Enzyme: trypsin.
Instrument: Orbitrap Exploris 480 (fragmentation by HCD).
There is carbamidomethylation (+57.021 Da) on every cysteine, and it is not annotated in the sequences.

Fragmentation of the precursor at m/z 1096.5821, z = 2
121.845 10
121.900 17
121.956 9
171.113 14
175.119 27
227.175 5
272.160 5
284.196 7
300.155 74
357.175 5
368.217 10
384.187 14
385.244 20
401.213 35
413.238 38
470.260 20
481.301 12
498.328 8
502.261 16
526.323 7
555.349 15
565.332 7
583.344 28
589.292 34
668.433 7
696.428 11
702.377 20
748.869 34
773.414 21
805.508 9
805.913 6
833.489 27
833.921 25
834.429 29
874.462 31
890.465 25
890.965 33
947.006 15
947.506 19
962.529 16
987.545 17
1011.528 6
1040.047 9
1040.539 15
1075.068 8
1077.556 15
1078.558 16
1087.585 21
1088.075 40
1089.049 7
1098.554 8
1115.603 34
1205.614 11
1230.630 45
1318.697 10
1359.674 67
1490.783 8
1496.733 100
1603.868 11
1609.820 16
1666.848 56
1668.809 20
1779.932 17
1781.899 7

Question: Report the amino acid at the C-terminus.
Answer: It is arginine (R).

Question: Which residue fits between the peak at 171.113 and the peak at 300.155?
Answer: The gap comes to 129.042. The residue that fits is glutamate (E), residue mass 129.043.

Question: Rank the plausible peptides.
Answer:
1. IGEILGLHEDQLTALSTPER | 0.99

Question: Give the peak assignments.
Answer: 175.119: y1, 401.213: y3, 502.261: y4, 589.292: y5, 702.377: y6, 773.414: y7, 874.462: y8, 987.545: y9, 1115.603: y10, 1230.630: y11, 1359.674: y12, 1496.733: y13, 748.869: y13++, 1609.820: y14, 1666.848: y15, 833.921: y15++, 1779.932: y16, 890.465: y16++, 947.006: y17++, 1011.528: y18++, 1040.047: y19++, 171.113: b2, 300.155: b3, 413.238: b4, 526.323: b5, 583.344: b6, 696.428: b7, 833.489: b8, 962.529: b9, 1077.556: b10, 1205.614: b11, 1318.697: b12, 1490.783: b14, 1603.868: b15, 384.187: y3-NH3, 565.332: b6-H2O, 272.160: a3, 385.244: a4, 498.328: a5, 555.349: a6, 668.433: a7, 1088.075: precursor-NH3++, 227.175: int IL, 284.196: int ILG, 357.175: int DQL, 834.429: y15++ 13C, 890.965: y16++ 13C, 947.506: y17++ 13C, 1078.558: b10 13C

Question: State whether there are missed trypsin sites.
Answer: Zero missed sites.

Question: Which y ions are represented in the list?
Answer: y1, y3, y4, y5, y6, y7, y8, y9, y10, y11, y12, y13, y14, y15, y16, y17, y18 and y19.

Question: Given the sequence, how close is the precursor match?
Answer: Taking 1096.5815 as the calculated m/z, the error equals +0.5 ppm.